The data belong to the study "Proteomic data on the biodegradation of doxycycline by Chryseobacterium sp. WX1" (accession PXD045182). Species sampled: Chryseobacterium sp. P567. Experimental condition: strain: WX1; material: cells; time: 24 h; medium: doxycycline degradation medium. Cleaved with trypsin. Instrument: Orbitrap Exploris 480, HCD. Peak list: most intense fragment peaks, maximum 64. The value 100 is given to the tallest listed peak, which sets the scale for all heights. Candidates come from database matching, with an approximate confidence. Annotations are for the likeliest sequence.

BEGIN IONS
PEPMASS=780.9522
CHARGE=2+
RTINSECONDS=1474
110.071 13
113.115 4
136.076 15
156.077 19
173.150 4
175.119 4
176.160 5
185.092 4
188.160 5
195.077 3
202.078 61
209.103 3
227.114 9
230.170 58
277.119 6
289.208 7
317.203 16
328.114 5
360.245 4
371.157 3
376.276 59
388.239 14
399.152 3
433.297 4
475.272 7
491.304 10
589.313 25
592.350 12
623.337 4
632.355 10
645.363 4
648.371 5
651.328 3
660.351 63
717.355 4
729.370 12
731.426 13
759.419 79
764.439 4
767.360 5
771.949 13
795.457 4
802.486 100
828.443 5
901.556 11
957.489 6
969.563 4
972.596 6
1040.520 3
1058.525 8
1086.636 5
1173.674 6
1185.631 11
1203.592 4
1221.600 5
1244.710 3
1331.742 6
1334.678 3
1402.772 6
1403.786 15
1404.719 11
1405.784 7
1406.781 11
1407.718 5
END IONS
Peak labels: 376.276 = y(1) +K(tmt); 491.304 = y(2) +D; 592.350 = y(3) +T; 802.486 = y(5) +PL; 901.556 = y(6) +V; 972.596 = y(7) +A; 1086.636 = y(8) +N; 1173.674 = y(9) +S; 1244.710 = y(10) +A; 317.203 = b(1) +(tmt)-S; 388.239 = b(2) +A; 475.272 = b(3) +S; 589.313 = b(4) +N; 660.351 = b(5) +A; 759.419 = b(6) +V; 969.563 = b(8) +PL; 1185.631 = b(10) +TD; 289.208 = a(1); 360.245 = a(2); 632.355 = a(5); 731.426 = a(6); 771.949 = precursor-H2O^2; 230.170 = whole tag
Match: (tmt)-SASNAVPLTDK(tmt) 0.50; else (tmt)-SASNAVPITDK(tmt) 0.50
These differ only by I and L, which have the same mass.
Precursor neutral mass: 1559.890 Da